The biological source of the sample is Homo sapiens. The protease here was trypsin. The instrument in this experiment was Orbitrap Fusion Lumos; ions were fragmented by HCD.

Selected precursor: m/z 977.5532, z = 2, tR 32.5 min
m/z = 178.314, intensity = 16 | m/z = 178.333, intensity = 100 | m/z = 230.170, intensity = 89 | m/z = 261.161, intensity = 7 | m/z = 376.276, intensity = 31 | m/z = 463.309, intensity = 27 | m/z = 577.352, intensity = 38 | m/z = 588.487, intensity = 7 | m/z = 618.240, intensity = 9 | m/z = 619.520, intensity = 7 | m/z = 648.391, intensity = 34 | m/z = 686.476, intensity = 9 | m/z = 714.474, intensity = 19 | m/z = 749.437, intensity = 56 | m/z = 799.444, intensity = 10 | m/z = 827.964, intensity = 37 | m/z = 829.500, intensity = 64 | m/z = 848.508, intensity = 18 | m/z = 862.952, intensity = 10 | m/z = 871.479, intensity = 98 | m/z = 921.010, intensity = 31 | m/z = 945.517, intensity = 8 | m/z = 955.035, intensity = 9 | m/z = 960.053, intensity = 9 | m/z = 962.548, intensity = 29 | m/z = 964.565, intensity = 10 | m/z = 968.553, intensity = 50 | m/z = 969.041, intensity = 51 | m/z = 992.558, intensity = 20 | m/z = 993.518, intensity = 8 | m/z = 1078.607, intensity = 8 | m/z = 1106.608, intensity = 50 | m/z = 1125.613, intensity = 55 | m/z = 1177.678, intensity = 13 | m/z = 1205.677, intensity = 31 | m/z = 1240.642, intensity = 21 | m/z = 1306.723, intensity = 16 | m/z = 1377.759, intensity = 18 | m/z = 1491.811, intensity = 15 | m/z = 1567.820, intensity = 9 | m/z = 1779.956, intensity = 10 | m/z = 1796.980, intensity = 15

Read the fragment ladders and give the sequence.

The precursor is at m/z 977.5532, its charge is 2+, and its neutral mass is 1953.092 Da.

With water plus a proton (19.018) as the starting point, the y ladder from the C-terminus reads:
y1 376.276: +357.258 = K(+229.16)
y2 463.309: +87.033 = S
y3 577.352: +114.043 = N
y4 648.391: +71.039 = A
y5 749.437: +101.046 = T
y6 848.508: +99.071 = V
y7 962.548: +114.040 = N
y8 1125.613: +163.065 = Y
y9 1240.642: +115.029 = D
Delta (MH+ - last y): 713.46 = unidentified residues

Take a proton (1.007) as the start and read the b series from the N-terminus:
b ion 714.474: +713.467 = unidentified residues
b ion 829.500: +115.026 = D
b ion 992.558: +163.058 = Y
b ion 1106.608: +114.050 = N
b ion 1205.677: +99.069 = V
b ion 1306.723: +101.046 = T
b ion 1377.759: +71.036 = A
b ion 1491.811: +114.052 = N
MH+ minus water minus the last b ion: 444.28 = tentatively K(+229.16) + S, order unknown

Together the steps give <713.467>DYNVTANSK(tmt), with each open stretch written as its mass.

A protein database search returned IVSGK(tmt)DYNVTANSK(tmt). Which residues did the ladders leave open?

The gap of 713.467 is IVSGK(tmt), calculated 713.464.
Whole peptide: calculated 1953.094 Da, measured 1953.092.

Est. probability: 0.99
Ions assigned:
mz,ion
230.170,cleaved tag
376.276,y1
463.309,y2
577.352,y3
648.391,y4
686.476,a5
714.474,b5
749.437,y5
827.964,y11++
829.500,b6
848.508,y6
871.479,y12++
921.010,y13++
945.517,y7-NH3
962.548,y7
964.565,a7
968.553,parent-H2O++
969.041,parent-NH3++
992.558,b7
1078.607,a8
1106.608,b8
1125.613,y8
1177.678,a9
1205.677,b9
1240.642,y9
1306.723,b10
1377.759,b11
1491.811,b12